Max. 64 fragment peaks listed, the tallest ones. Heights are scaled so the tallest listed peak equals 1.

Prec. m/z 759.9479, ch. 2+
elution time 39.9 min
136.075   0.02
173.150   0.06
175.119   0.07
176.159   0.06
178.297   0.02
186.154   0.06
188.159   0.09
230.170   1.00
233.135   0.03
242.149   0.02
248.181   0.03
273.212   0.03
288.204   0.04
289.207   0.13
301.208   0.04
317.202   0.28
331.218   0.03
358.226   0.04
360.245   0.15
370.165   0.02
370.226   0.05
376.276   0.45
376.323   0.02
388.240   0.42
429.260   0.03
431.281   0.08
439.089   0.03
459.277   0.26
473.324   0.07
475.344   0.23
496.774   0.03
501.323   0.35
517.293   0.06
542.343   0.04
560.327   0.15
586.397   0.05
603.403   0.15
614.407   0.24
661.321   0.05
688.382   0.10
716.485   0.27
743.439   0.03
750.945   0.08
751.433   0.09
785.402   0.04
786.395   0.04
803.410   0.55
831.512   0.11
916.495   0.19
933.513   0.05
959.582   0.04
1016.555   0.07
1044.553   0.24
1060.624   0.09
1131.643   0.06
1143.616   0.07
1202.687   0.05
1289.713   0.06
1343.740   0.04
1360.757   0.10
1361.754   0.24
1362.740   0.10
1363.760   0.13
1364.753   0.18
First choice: [TMT6plex]-SAATQDLQVK[TMT6plex]
Certainty: firm, 99%
Modifications: a TMT 6/10/11-plex tag on the N-terminus and a TMT 6/10/11-plex tag on K10 | Formula: C60[13C]8H117N15[15N]2O21 | Calculated monoisotopic mass: 1517.8819 Da | Share of listed intensity explained: 67% | Bonds covered: 9 of 9 | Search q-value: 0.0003 | Source protein: GPI ethanolamine phosphate transferase 3, catalytic subunit (Pigo, Q9JJI6) | Position in protein: 383-392 | Organism: Mus musculus | Observed mass: 1517.881 Da | Residues whose order the peaks leave open: none
Labelled peaks: y1 +K[TMT6plex] (376.276), y2 +V (475.344), y3 +Q (603.403), y4 +L (716.485), y5 +D (831.512), y6 +Q (959.582), y7 +T (1060.624), y9 +AA (1202.687), b1 +[TMT6plex]-S (317.202), b2 +A (388.240), b3 +A (459.277), b4 +T (560.327), b5 +Q (688.382), b6 +D (803.410), b7 +L (916.495), b8 +Q (1044.553), b9 +V (1143.616), b2-H2O (370.226), b6-H2O (785.402), a1 (289.207), a2 (360.245), a3 (431.281), a8 (1016.555), precursor-H2O(2+) (750.945), precursor-NH3(2+) (751.433), int LQ (242.149), whole tag (230.170)

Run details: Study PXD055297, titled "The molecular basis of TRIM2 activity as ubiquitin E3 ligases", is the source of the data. Organisms in this study: Homo sapiens and Mus musculus. Recorded for this sample: method: TMT isobaric labelling, high pH reversed-phase fractionation, nanoLC-MS/MS DDA; fraction: fraction 10. Digestion: trypsin. Fragmentation technique: HCD.